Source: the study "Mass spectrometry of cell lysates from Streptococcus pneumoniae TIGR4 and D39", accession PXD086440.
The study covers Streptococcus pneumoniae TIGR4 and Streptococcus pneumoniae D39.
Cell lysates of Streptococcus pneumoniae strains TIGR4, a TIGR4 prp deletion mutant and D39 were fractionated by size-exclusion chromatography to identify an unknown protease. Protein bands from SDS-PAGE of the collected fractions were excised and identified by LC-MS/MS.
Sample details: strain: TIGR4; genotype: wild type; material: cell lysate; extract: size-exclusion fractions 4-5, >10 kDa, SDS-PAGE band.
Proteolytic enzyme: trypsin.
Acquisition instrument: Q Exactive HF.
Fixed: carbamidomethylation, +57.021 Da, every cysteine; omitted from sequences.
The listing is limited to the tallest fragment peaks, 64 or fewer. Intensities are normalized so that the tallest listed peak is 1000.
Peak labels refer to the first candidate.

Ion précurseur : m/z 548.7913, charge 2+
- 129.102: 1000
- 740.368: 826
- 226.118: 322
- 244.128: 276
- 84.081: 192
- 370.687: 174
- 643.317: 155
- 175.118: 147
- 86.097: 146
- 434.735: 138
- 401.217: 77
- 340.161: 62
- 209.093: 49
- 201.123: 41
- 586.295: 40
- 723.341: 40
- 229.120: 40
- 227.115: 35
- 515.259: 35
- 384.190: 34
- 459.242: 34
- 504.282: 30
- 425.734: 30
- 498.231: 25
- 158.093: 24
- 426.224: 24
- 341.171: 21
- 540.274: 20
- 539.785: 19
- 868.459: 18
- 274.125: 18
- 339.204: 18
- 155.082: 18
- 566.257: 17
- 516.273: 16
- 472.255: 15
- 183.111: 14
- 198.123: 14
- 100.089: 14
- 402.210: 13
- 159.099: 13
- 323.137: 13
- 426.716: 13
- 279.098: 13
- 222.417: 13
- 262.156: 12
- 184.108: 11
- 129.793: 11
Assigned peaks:
  84.081 imm. K-NH3
  86.097 imm. L/I
  155.082 internal PG
  158.093 y1-NH3
  175.118 y1
  201.123 a2
  226.118 internal PGA
  229.120 b2
  244.128 internal DK
  339.204 b3-H2O
  340.161 internal PGAN
  370.687 y7++
  384.190 y3-NH3
  401.217 y3
  425.734 y8-H2O++
  426.224 y8-NH3++
  434.735 y8++
  498.231 y4-NH3
  515.259 y4
  539.785 prec-H2O++
  540.274 prec-NH3++
  566.257 internal PGANPE
  586.295 y5
  643.317 y6
  723.341 y7-NH3
  740.368 y7
  868.459 y8
Putative IDs:
1. IDKPGANPER (almost certain, 99%)
Modified residues: none
Elemental formula: C46H77N15O16
Calculated mass: 1095.5673 Da
Mass error: +0.7 ppm
Matched intensity: 68%
Species: Streptococcus pneumoniae
Measured neutral mass: 1095.568 Da
Order not shown by the fragments: I1-D2, P8-E9